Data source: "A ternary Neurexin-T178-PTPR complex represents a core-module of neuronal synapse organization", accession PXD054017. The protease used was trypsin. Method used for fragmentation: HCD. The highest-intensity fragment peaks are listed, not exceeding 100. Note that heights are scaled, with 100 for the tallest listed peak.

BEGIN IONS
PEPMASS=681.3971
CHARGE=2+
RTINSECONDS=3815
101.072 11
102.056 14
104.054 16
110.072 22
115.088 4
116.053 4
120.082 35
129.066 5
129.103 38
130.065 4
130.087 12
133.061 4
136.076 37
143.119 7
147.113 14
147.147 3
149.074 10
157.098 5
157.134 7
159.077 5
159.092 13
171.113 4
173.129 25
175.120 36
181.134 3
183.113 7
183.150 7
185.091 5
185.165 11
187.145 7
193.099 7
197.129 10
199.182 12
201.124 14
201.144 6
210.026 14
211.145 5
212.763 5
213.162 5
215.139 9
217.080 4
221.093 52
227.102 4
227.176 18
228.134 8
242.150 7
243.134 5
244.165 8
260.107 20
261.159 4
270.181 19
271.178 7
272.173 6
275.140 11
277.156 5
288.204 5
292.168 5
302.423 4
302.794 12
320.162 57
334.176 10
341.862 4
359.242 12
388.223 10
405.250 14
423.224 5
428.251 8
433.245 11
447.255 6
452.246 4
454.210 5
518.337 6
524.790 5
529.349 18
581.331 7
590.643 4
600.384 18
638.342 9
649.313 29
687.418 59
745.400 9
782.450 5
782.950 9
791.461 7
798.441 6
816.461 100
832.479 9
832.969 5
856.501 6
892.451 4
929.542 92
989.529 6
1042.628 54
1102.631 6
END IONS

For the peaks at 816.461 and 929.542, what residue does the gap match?
It works out to 113.081, which fits leucine or isoleucine (L/I) (residue mass 113.084).

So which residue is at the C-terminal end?
R, arginine.

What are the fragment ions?
175.120: y1 +R
288.204: y2 +L
359.242: y3 +A
529.349: y5 +GI
600.384: y6 +A
687.418: y7 +S
816.461: y8 +E
929.542: y9 +L
1042.628: y10 +L
221.093: b2 +YG
320.162: b3 +V
433.245: b4 +L
271.178: y2-NH3
193.099: a2
292.168: a3
405.250: a4
101.072: int(AG-CO)
129.066: int(AG)
129.103: int(GV-CO)
143.119: int(GI-CO)
157.098: int(GV)
159.077: int(SA)
171.113: int(GI)
185.165: int(VL-CO)
199.182: int(LL-CO)
213.162: int(VL)
215.139: int(LE-CO)
227.176: int(LL)
242.150: int(AGI)
243.134: int(LE)
270.181: int(GVL)
102.056: immonium E
136.076: immonium Y

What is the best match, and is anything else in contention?
YGVLLESAGIALR
Estimated confidence: 99%

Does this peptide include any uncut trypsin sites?
No missed cleavages.

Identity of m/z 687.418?
You are looking at y7 at m/z 687.418, which corresponds to the last 7 residues (SAGIALR), charge 1+.

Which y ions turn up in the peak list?
y1, y2, y3, y5, y6, y7, y8, y9 and y10.